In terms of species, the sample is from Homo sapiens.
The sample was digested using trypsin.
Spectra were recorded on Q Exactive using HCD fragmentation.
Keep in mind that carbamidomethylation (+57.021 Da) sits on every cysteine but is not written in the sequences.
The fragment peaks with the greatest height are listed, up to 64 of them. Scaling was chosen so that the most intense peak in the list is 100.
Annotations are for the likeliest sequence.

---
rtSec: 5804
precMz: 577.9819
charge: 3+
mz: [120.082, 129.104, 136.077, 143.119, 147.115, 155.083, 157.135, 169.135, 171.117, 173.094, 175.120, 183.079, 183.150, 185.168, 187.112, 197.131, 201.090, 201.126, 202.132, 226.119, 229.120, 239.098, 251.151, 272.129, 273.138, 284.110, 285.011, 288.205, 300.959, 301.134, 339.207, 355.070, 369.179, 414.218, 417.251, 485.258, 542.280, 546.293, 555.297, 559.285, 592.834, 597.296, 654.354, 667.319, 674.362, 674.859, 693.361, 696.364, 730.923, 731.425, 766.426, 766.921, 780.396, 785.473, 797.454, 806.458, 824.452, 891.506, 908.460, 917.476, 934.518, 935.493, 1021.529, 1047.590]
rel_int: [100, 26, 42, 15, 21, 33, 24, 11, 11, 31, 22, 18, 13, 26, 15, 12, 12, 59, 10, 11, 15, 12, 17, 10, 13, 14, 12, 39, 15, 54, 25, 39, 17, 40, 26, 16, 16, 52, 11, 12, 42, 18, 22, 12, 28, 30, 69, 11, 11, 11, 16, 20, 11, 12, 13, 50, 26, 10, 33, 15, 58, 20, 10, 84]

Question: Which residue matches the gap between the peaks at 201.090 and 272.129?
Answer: They sit 71.039 apart, and that matches alanine (A) (residue mass 71.037).

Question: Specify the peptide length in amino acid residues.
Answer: Number of residues: 14.

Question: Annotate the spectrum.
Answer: 175.120 [y1], 288.205 [y2], 417.251 [y3], 546.293 [y4], 693.361 [y5], 806.458 [y6], 934.518 [y7], 1047.590 [y8], 592.834 [y9 2+], 674.362 [y10 2+], 766.426 [y12 2+], 201.090 [b2], 272.129 [b3], 917.476 [y7-NH3], 183.079 [b2-H2O], 667.319 [b6-H2O], 780.396 [b7-H2O], 908.460 [b8-H2O], 173.094 [a2], 251.151 [internal-HL], 273.138 [internal-YH-CO], 301.134 [internal-YH], 414.218 [internal-IYH], 485.258 [internal-AIYH], 542.280 [internal-YHLQ], 120.082 [imm. F], 136.077 [imm. Y], 674.859 [y10 2+ isotope], 766.921 [y12 2+ isotope]

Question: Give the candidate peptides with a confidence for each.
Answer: EAAIYHLQLFEELR [high, 99%]

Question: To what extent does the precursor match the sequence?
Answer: Computed m/z 577.9737, giving +14.2 ppm error.

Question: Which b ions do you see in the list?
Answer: b2 and b3.

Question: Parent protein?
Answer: Pyruvate kinase PKM (PKM, P14618), residues 386 to 399.